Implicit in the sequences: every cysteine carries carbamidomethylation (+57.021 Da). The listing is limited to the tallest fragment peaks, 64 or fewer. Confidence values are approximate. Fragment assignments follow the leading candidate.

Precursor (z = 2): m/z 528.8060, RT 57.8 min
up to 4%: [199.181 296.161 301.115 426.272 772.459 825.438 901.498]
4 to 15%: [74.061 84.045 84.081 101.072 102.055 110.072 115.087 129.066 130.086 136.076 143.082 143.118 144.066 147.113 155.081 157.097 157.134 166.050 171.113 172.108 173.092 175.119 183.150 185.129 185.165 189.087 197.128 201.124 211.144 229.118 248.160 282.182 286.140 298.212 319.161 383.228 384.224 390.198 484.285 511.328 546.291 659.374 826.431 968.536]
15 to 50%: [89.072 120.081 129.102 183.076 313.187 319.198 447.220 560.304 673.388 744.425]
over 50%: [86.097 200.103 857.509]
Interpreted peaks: {"y1": 147.113, "y3": 319.161, "y4": 390.198, "y5": 447.220, "y6": 560.304, "y7": 673.388, "y8": 744.425, "y9": 857.509, "b2": 200.103, "b3": 313.187, "b4": 384.224, "y1-H2O": 129.102, "y1-NH3": 130.086, "y10-NH3": 968.536, "y10-H2O++": 484.285, "b2-NH3": 183.076, "b3-NH3": 296.161, "a2": 172.108, "int GA": 129.066, "int LG-CO": 143.118, "int LA-CO": 157.134, "int LG": 171.113, "int LA": 185.129, "int LAL": 298.212, "int GAGD": 301.115, "int QLAL": 426.272, "Q-NH3 immonium": 84.045, "K-NH3 immonium": 84.081, "L/I immonium": 86.097, "Q immonium": 101.072}
Candidate: AQLALLGAGDK [secure]
Formula: C46H81N13O15
Precursor error: -0.1 ppm
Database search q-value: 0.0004
Protein match: Glycogen synthase (glgA, A0ABX6EI78)
Measured neutral mass: 1055.597 Da

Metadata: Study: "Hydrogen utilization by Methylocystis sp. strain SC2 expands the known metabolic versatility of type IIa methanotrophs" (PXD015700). Species of origin: Methylocystis hydrogenophila. Experimental condition: strain: SC2; material: cells. Proteins were digested with trypsin. The experiment used Q Exactive as its mass spectrometer.